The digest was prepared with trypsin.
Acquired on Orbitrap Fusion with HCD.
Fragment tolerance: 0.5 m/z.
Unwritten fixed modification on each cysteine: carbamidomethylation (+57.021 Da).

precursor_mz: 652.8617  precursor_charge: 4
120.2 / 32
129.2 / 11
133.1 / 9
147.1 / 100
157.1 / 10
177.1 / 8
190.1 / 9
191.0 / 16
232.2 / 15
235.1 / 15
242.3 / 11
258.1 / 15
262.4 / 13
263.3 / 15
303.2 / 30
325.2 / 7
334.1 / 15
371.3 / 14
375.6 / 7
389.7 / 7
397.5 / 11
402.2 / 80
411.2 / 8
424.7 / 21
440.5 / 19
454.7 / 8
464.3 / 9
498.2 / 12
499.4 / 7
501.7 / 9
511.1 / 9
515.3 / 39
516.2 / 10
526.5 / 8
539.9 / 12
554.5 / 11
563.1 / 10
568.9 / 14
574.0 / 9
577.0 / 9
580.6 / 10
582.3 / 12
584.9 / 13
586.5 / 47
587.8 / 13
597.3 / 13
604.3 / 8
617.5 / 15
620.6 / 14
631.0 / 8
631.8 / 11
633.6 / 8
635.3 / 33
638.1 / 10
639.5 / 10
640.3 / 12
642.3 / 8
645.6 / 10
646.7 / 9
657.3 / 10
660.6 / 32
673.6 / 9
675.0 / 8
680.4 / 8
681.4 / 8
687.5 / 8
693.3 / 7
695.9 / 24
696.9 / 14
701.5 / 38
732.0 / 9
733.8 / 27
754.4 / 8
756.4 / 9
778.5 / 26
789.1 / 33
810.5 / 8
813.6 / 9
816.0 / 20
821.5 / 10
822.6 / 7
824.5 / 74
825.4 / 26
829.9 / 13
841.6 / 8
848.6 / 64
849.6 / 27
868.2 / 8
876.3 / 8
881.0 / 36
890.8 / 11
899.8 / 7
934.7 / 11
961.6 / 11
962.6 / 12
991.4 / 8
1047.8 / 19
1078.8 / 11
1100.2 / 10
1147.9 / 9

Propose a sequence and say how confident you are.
{"IKGSHNAILSGIQAADAIFDALVAGR": "secure"}

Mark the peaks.
y2 232.2, y3 303.2, y4 402.2, y5 515.3, y6 586.5, y7 701.5, y8 848.6, y9 961.6, y13^2 645.6, b2 242.3, b5^2 262.4, b8 821.5, b8^2 411.2, b9 934.7, b11 1078.8, b11^2 539.9, b13^2 660.6, b14^2 695.9, b16^2 789.1, b17^2 824.5, b18^2 881.0, b21^2 1047.8, a7 680.4, immonium F 120.2, y5 M+1 516.2, y8 M+1 849.6

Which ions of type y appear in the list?
y2, y3, y4, y5, y6, y7, y8, y9 and y13.

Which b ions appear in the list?
b2, b5, b8, b9, b11, b13, b14, b16, b17, b18 and b21.

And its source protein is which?
Electron transfer flavoprotein-ubiquinone oxidoreductase (KEC54_23795, A0AAX3WCS3), residues 339 to 364 (other genes whose proteins hold it: 1).

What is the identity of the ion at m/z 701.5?
The ion y7 accounts for m/z 701.5: the last 7 residues (DALVAGR), charge 1+.